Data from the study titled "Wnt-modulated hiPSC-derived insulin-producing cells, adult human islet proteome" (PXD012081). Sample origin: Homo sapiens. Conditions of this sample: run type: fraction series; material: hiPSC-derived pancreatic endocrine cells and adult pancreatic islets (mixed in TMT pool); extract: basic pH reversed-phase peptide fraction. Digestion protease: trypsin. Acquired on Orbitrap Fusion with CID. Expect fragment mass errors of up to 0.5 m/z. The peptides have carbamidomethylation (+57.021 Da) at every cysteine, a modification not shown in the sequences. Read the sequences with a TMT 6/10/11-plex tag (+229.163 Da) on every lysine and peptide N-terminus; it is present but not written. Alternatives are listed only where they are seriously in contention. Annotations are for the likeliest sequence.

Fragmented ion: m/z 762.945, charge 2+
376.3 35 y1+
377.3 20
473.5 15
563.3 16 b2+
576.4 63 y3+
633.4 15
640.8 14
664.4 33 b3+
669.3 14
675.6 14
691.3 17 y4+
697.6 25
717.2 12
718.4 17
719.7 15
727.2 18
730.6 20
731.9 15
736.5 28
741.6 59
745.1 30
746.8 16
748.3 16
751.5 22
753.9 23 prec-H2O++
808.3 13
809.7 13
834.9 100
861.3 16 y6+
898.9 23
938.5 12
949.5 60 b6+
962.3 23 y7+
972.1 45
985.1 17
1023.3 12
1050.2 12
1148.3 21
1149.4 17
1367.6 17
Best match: FWTVADTVK 99%
Modifications: only the fixed ones
Share of listed intensity explained: 29%
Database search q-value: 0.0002
Protein match: Midasin (MDN1, Q9NU22)
Protein's organism: Homo sapiens